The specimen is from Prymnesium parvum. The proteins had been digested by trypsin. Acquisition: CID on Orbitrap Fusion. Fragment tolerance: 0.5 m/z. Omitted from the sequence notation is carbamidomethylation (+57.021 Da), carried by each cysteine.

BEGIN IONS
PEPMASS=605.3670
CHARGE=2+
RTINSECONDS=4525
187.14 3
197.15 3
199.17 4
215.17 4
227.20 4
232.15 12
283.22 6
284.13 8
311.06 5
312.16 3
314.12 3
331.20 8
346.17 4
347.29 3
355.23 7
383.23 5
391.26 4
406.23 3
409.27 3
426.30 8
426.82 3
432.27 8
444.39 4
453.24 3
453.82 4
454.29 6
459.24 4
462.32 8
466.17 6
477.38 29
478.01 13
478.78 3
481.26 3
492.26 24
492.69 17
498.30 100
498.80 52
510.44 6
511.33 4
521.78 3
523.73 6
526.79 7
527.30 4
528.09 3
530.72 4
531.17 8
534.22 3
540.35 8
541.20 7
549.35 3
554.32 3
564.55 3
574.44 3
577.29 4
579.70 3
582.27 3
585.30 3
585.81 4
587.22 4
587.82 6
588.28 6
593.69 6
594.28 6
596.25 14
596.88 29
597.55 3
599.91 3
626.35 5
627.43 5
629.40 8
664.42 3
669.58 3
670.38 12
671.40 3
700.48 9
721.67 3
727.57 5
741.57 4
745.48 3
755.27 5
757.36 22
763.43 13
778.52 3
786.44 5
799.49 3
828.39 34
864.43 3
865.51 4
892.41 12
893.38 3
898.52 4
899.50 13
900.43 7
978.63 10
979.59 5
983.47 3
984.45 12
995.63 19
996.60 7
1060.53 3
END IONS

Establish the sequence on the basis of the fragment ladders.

Precursor neutral mass is 1208.719 Da (m/z 605.3670, charge state 2+).

From a start of water plus a proton (19.018), the y ions read from the C-terminal end:
y2 232.15: +213.13 = a gap that could be G + R, or N + V
y3 331.20: +99.05 = V
y4 444.39: +113.19 = L/I
y6 700.48: +256.09 = maybe K/Q + K/Q
y7 799.49: +99.01 = V
y8 898.52: +99.03 = V
y9 995.63: +97.11 = P
Going from the last y ion to the whole peptide (MH+): 214.10 = a gap that could be D + V, or L/I + T

b fragments, read from the N-terminus, starting with one proton (1.007):
b ion 510.44: +509.43 = residues left unassigned
b ion 978.63: +468.19 = residues left unassigned
From the last b ion up to MH+ less water: 213.09 = a gap that could be G + R, or N + V

The steps fix [214.10 Da]PVV[256.09 Da]LV[213.13 Da], where a mass stands for residues that they leave open. Each L may be isoleucine.

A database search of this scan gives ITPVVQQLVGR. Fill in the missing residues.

214.10 Da is IT, whose residues add up to 214.132.
256.09 Da is QQ, whose residues add up to 256.117.
213.13 Da is GR, whose residues add up to 213.123.
Calculated mass 1208.724 Da; observed 1208.719 Da.

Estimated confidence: 0.98
Ions assigned: 232.15: y2 +GR, 331.20: y3 +V, 444.39: y4 +L, 700.48: y6 +QQ, 799.49: y7 +V, 898.52: y8 +V, 995.63: y9 +P, 498.30: y9^2, 510.44: b5, 978.63: b9, 426.30: y4-H2O, 197.15: b2-H2O, 492.26: b5-H2O, 187.14: a2, 284.13: a3, 596.25: precursor-H2O^2, 979.59: b9 M+1, 996.60: y9 M+1